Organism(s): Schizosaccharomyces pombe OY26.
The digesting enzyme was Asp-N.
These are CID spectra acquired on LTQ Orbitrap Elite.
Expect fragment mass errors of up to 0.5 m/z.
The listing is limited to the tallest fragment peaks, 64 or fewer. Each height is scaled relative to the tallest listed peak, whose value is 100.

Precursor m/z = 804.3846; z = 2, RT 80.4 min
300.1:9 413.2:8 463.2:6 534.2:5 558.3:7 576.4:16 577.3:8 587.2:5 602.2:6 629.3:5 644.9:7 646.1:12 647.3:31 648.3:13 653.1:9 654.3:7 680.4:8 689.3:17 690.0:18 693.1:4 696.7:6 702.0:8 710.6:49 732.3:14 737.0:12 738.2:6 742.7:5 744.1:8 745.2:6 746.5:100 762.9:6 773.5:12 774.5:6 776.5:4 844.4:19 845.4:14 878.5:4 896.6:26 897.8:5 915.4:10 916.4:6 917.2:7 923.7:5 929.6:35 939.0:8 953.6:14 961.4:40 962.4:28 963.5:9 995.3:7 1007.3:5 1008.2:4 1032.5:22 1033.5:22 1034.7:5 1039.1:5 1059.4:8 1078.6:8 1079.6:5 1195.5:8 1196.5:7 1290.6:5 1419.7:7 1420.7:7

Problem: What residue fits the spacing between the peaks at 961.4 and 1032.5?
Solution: For a gap of 71.1, the match is alanine (A), with residue mass 71.0.

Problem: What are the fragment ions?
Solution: 961.4 -> y8+, 1032.5 -> y9+ +A, 1195.5 -> y10+ +Y, 300.1 -> b3+ +DAL, 413.2 -> b4+ +L, 576.4 -> b5+ +Y, 647.3 -> b6+ +A, 1033.5 -> b9+ +PC(cam)E, 1419.7 -> b12+ +KEE, 710.6 -> b12++, 629.3 -> b6-H2O+, 648.3 -> b6+ isotope, 962.4 -> y8+ isotope, 1196.5 -> y10+ isotope, 1420.7 -> b12+ isotope

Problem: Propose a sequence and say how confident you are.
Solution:
1) DALLYAPC(cam)EKEEAV | confident, 99%

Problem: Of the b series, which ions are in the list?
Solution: b3, b4, b5, b6, b9 and b12.

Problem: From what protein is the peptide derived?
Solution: Pumilio homology domain family member 6 (puf6, Q9UU76), residues 512 to 525.

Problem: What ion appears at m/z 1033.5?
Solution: Identity of m/z 1033.5: b9+ - the first 9 residues (DALLYAPCE), charge 1+.